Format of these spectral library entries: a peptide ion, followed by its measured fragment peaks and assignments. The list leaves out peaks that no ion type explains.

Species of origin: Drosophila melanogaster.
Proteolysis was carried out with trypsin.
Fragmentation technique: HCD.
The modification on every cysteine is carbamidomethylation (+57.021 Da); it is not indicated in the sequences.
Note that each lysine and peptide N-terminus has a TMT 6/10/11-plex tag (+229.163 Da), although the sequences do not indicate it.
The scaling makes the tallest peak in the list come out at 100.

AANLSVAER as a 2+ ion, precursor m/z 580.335
175.119 (100) (y1); 230.171 (66) (whole tag); 686.405 (50) (b5); 486.289 (36) (b3); 599.373 (28) (b4);
112.087 (18) (immonium R-17); 158.093 (18) (y1-17); 668.394 (17) (b5-18); 301.208 (15) (b1); 785.475 (14) (b6);
859.465 (14) (y8); 358.172 (12) (y3-17); 856.511 (12) (b7); 273.213 (12) (a1); 372.245 (10) (b2);
571.824 (10) (precursor-17^2); 571.378 (10) (a4); 287.136 (7) (y2-17); 201.088 (7) (internal AE); 767.462 (6) (b6-18);
186.088 (6) (internal AN); 788.427 (6) (y7); 375.200 (6) (y3)
How sure: 99%

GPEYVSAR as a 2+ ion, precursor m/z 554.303
175.119 (100) (y1); 513.287 (83) (b3); 230.170 (76) (whole tag); 227.103 (56) (internal PE); 676.351 (53) (b4);
136.076 (50) (immonium Y); 158.093 (43) (y1-17); 390.166 (42) (internal PEY); 287.192 (28) (b1); 648.356 (27) (a4);
595.321 (23) (y5); 199.108 (21) (internal PE-28); 485.293 (18) (a3); 229.130 (17) (y2-17); 316.161 (15) (y3-17);
246.156 (13) (y2); 775.419 (13) (b5); 259.197 (13) (a1); 112.087 (12) (immonium R-17); 432.257 (11) (y4);
159.077 (10) (internal SA); 333.188 (10) (y3)
How sure: 99%

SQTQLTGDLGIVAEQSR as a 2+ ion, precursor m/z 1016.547
230.170 (100) (whole tag); 972.545 (48) (y9); 674.367 (44) (b4); 317.202 (40) (b1); 175.119 (39) (y1);
787.450 (29) (b5); 445.261 (28) (b2); 646.372 (24) (a4); 230.114 (21) (internal QT); 390.209 (21) (y3);
289.207 (18) (a1); 343.161 (18) (internal GDLG); 590.290 (17) (y5); 417.267 (17) (a2); 1060.551 (16) (b8);
216.098 (16) (internal QS); 1230.652 (16) (b10); 859.463 (15) (y8); 274.104 (14) (internal TGD); 546.309 (14) (b3);
262.151 (14) (y2); 573.263 (13) (y5-17); 518.315 (13) (a3); 245.124 (12) (y2-17); 171.113 (11) (internal LG)
How sure: 99%

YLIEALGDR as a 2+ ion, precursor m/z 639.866
230.170 (100) (whole tag); 175.119 (96) (y1); 393.233 (47) (b1); 506.318 (43) (b2); 748.446 (32) (b4);
136.076 (28) (immonium Y); 158.093 (25) (y1-17); 531.289 (24) (y5); 365.239 (19) (a1); 227.175 (18) (internal LI);
330.141 (14) (y3-17); 199.181 (13) (internal LI-28); 619.403 (13) (b3); 201.087 (12) (internal EA); 819.483 (12) (b5);
243.134 (12) (internal IE); 478.322 (11) (a2); 773.415 (10) (y7); 314.171 (10) (internal IEA); 886.498 (9) (y8);
112.087 (9) (immonium R-17)
How sure: 99%